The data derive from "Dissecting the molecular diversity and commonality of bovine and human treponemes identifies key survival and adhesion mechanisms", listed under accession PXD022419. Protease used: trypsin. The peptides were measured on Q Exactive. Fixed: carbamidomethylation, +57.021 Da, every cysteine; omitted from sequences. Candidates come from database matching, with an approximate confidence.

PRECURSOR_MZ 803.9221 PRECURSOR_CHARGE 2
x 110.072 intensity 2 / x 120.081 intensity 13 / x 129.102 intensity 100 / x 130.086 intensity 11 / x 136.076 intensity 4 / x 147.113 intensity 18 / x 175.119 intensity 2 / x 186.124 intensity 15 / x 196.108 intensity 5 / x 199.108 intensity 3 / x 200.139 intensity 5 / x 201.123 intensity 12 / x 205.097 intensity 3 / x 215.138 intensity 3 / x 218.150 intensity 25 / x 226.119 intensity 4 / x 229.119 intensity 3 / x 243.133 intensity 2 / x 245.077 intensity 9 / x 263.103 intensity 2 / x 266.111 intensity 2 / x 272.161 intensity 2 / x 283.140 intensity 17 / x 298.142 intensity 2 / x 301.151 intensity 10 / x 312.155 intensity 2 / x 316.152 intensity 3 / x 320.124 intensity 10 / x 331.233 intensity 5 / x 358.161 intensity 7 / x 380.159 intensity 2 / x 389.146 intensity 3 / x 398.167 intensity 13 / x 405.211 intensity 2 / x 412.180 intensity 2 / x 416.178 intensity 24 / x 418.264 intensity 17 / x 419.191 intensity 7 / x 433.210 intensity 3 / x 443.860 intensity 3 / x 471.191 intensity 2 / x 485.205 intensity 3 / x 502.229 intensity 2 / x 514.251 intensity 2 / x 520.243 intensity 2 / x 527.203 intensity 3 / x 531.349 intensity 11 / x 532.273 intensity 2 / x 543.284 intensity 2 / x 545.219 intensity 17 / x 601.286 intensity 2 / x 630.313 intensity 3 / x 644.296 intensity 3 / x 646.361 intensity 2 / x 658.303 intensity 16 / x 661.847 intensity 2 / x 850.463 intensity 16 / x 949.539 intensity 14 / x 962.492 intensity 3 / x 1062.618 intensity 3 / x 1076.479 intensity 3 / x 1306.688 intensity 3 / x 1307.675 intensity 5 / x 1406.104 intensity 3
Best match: DGKDEIVGFDISIAK
Confidence in the match: 99%
Modifications: none; Calculated monoisotopic mass: 1605.8250 Da; Matched intensity: 86%; Bonds covered: 10 of 14; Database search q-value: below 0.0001; Observed mass: 1605.830 Da
Annotated peaks: 147.113 y1+, 218.150 y2+, 331.233 y3+, 418.264 y4+, 531.349 y5+, 850.463 y8+, 949.539 y9+, 1062.618 y10+, 1306.688 y12+, 301.151 b3+, 416.178 b4+, 545.219 b5+, 658.303 b6+, 1076.479 b10+, 129.102 y1-H2O+, 130.086 y1-NH3+, 200.139 y2-H2O+, 201.123 y2-NH3+, 283.140 b3-H2O+, 398.167 b4-H2O+, 527.203 b5-H2O+, 630.313 a6+, 186.124 int(GK), 205.097 int(GF), 215.138 int(EI-CO), 229.119 int(DI), 243.133 int(EI), 245.077 int(DE), 263.103 int(FD), 272.161 int(SIA), 316.152 int(DIS), 320.124 int(GFD), 358.161 int(DEI), 419.191 int(VGFD), 433.210 int(GFDI), 120.081 Imm-F